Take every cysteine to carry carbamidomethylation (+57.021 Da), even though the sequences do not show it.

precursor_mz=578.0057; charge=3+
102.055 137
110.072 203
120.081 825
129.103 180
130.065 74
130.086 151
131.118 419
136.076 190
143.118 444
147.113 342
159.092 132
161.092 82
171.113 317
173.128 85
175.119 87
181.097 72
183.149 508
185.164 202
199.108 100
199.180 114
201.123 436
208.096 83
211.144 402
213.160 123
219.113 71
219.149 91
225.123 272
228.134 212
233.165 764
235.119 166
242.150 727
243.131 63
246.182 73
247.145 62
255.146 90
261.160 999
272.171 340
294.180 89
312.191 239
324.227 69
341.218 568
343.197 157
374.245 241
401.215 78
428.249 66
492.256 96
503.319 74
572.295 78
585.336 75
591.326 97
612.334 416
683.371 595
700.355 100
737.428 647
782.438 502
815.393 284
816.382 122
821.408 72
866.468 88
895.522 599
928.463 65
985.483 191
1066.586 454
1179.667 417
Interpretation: LQTPIISIEPHSAVVK
Chance of being right: 0.99
Modifications: none
Elemental formula: C79H134N20O23
Cleavages seen: 10 of 15
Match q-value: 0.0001
Protein match: Basement membrane-specific heparan sulfate proteoglycan core protein isoform X1 (hspg2, A0A8M9PWV8)
Position in protein: 2330-2345
Protein's organism: Danio rerio
Neutral mass: 1730.995 Da
Order taken from the database: L1-Q2, P4-I5, S7-I8, P10-H11, S12-A13
Annotation: {"147.113": "y(1)", "246.182": "y(2)", "173.128": "y(3)^2+", "503.319": "y(5)", "737.428": "y(7)", "866.468": "y(8)", "1066.586": "y(10)", "1179.667": "y(11)", "242.150": "b(2)", "343.197": "b(3)", "129.103": "y(1)-H2O", "130.086": "y(1)-NH3", "225.123": "b(2)-NH3", "294.180": "int TPI-H2O", "312.191": "int TPI", "324.227": "int PII", "492.256": "int PHSAV", "591.326": "int PHSAVV", "102.055": "imm E", "110.072": "imm H"}

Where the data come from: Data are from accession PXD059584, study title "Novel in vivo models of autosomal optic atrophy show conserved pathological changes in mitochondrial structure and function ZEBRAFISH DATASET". Organism of origin: Danio rerio. Recorded for this sample: material: larval heads. Digestion of the proteins employed trypsin. The experiment used Q Exactive as its mass spectrometer. Multiply charged fragments may be listed at their singly charged m/z, since the data were charge-deconvoluted.